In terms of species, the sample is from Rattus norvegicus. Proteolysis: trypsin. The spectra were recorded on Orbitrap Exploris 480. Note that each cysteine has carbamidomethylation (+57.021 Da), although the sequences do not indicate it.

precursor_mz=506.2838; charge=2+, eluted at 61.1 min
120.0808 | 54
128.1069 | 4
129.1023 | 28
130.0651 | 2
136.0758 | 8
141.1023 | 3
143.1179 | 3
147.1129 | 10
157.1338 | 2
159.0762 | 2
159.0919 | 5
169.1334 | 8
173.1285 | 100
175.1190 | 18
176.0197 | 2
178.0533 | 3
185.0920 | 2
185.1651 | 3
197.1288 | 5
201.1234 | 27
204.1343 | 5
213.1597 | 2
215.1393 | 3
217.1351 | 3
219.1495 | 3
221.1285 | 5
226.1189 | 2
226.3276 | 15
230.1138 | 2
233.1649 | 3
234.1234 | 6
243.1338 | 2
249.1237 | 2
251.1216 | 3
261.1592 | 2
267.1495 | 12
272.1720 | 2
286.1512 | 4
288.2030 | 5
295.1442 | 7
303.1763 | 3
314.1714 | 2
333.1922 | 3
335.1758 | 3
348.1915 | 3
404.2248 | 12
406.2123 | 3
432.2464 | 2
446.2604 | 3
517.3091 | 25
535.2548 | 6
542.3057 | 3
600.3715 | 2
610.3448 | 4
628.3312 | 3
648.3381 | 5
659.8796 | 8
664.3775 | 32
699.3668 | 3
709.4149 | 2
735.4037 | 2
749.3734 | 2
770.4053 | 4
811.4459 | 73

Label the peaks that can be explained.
{"120.08": "imm. F", "173.13": "a(2)", "175.12": "y(1)", "197.13": "internal LT-H2O", "201.12": "b(2)", "215.14": "internal LT", "230.11": "internal TQ", "233.16": "internal FL-CO", "261.16": "internal FL", "267.15": "internal FF-CO", "286.15": "y(2)-NH3", "295.14": "internal FF", "303.18": "y(2)", "348.19": "b(3)", "404.22": "y(3)", "517.31": "y(4)", "664.38": "y(5)", "811.45": "y(6)"}

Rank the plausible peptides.
TVFFLTQR 99%